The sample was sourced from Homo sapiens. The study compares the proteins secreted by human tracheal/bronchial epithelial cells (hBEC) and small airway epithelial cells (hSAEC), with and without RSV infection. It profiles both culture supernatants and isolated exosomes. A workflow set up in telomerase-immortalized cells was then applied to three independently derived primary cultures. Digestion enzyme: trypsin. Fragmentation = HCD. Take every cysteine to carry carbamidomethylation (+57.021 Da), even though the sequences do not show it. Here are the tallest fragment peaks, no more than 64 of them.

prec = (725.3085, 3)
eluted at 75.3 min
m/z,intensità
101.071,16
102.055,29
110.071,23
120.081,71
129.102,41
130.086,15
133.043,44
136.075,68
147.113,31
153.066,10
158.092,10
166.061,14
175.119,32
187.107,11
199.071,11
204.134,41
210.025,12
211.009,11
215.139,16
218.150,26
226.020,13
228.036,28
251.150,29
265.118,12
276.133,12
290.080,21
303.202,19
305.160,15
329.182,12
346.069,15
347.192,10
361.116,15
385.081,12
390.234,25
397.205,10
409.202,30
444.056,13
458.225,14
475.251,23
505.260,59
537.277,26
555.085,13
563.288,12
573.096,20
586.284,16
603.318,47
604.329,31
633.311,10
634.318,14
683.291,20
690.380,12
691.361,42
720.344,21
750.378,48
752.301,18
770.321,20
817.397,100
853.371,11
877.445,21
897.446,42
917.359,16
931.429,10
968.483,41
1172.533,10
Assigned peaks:
- 147.113: y1 +K
- 218.150: y2 +A
- 347.192: y3 +E
- 475.251: y4 +Q
- 750.378: y6 +FQ
- 897.446: y7 +F
- 968.483: y8 +A
- 251.150: b2 +IH
- 683.291: b6
- 770.321: b7 +S
- 917.359: b8 +M[Oxidation]
- 129.102: y1-H2O
- 130.086: y1-NH3
- 329.182: y3-H2O
- 458.225: y4-NH3
- 586.284: y5-NH3
- 361.116: int CEA
- 101.071: imm. Q
- 102.055: imm. E
- 110.071: imm. H
- 120.081: imm. F
- 133.043: imm. C(cam)
Peptide call: IHGNTCSM[Oxidation]CEAFFQQEAK
Confidence: secure, 99%
Not ruled out: none
Elemental formula: C90H136N26O31S3 | Cleavages seen: 11 of 17 | Protein match: Serine protease inhibitor Kazal-type 5 (SPINK5, Q9NQ38) | Residues: 595-612